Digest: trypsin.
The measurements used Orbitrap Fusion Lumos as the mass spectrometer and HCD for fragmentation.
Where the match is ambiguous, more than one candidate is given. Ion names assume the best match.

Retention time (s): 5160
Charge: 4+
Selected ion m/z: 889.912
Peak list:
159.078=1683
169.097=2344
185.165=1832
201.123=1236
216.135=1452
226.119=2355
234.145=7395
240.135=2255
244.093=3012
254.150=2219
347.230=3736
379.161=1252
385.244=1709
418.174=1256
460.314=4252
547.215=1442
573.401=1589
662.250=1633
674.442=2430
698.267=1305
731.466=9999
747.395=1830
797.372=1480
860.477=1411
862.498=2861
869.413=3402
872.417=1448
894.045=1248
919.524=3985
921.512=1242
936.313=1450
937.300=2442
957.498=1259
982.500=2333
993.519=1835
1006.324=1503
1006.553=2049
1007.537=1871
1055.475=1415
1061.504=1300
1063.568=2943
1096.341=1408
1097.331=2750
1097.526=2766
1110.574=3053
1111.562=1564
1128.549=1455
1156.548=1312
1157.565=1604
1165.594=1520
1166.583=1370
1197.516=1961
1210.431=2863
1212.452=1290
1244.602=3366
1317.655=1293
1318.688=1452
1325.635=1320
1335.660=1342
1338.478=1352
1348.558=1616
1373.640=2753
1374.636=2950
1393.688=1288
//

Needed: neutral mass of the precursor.
Multiplying (m/z − 1.00728) by 4 gives a neutral mass of 3555.619 Da.

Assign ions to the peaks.
234.145 (y2), 347.230 (y3), 460.314 (y4), 573.401 (y5), 674.442 (y6), 731.466 (y7), 862.498 (y8), 919.524 (y9), 1006.553 (y10), 1063.568 (y11), 418.174 (b3), 547.215 (b4), 662.250 (b5), 937.300 (b7), 1097.331 (b8), 1210.431 (b9), 1338.478 (b10), 216.135 (y2-H2O), 1318.688 (y15-NH3), 1165.594 (y24-NH3++), 240.135 (b2-H2O), 159.078 (internal-GT), 201.123 (internal-SL), 385.244 (internal-GTLL)

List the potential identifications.
KEC(+57.02)EN(+0.98)C(+57.02)DC(+57.02)LQGFQLTHSLGGGTGSGMGTLLISK (0.95)

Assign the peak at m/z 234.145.
mz=234.145; ion=y2; description=the last 2 residues (SK), charge 1+